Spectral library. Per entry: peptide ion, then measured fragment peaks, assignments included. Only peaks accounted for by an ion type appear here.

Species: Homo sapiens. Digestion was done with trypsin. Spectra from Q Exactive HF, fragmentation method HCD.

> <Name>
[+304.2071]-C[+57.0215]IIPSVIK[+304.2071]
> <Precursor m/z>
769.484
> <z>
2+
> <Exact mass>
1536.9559
m/z (Th);norm. int. (%);Annotation
167.082;1;internal PS-H2O
185.093;1;internal PS
266.150;3;internal PSV-H2O
284.161;4;internal PSV
305.215;17;tag ion
397.245;3;internal IPSV
437.251;9;a1
451.321;51;y1
465.246;51;b1
550.335;21;a2
564.405;24;y2
578.330;76;b2
663.419;14;a3
663.475;8;y3
691.414;89;b3
750.507;6;y4
788.470;1;b4
829.550;5;y5-H2O
847.559;100;y5
857.487;2;b5-H2O
875.500;7;b5
946.577;2;a6
956.557;4;b6-H2O
960.643;13;y6
974.568;10;b6
1073.734;4;y7
1087.654;8;b7
Confidence in the match: near certain

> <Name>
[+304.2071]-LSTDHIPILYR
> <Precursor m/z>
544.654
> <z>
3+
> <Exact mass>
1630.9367
m/z (Th);norm. int. (%);Annotation
110.072;100;H immonium
112.087;1;R-NH3 immonium
136.076;2;Y immonium
158.093;2;y1-NH3
175.119;11;y1
183.149;8;internal IP-CO
211.144;10;internal IP
223.156;3;internal HI-CO
225.099;3;internal DH-CO
249.160;3;internal LY-CO
251.151;2;internal HI
253.093;2;internal DH
277.155;2;internal LY
305.214;5;tag ion
321.156;5;y2-NH3
324.228;7;internal IPI
331.205;3;y5(2+)
338.183;2;y2
390.303;1;a1
418.299;7;b1
420.731;2;b5-H2O(2+)
429.736;21;b5(2+)
434.240;4;y3-NH3
451.267;6;y3
487.289;1;internal PILY
505.332;4;b2
564.352;4;y4
588.369;2;b3-H2O
606.380;4;b3
644.378;5;y5-NH3
661.404;83;y5
721.406;81;b4
774.489;6;y6
830.468;3;a5
840.454;2;b5-H2O
858.465;7;b5
911.545;1;y7
Confidence in the match: near certain

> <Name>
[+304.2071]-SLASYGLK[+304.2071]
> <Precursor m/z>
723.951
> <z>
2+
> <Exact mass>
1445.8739
m/z (Th);norm. int. (%);Annotation
305.215;41;tag ion
364.252;9;a1
392.247;38;b1
451.320;100;y1
477.335;8;a2
487.319;6;b2-H2O
505.330;29;b2
548.375;6;a3
564.407;11;y2
576.368;46;b3
621.426;44;y3
645.391;8;b4-H2O
663.400;33;b4
715.435;5;prec-NH3(2+)
784.490;23;y4
798.471;9;a5
808.453;11;b5-H2O
826.464;21;b5
871.522;34;y5
883.485;27;b6
942.559;17;y6
968.574;6;a7
996.573;25;b7
Confidence in the match: very likely

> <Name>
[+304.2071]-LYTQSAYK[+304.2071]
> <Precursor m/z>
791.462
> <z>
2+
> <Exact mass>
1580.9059
m/z (Th);norm. int. (%);Annotation
136.076;4;Y immonium
305.215;49;tag ion
390.304;39;a1
418.299;100;b1
451.320;66;y1
553.368;12;a2
581.363;43;b2
614.384;46;y2
654.416;4;a3
664.397;5;b3-H2O
682.411;25;b3
685.421;27;y3
772.454;38;y4
782.954;7;prec-NH3(2+)
810.469;29;b4
869.506;5;a5
879.489;7;b5-H2O
882.503;3;y5-H2O
883.488;8;y5-NH3
897.502;25;b5
900.513;15;y5
940.549;4;a6
950.529;12;b6-H2O
968.539;29;b6
1001.561;26;y6
1103.609;5;a7
1131.603;19;b7
1146.614;3;y7-H2O
1164.625;29;y7
Confidence in the match: near certain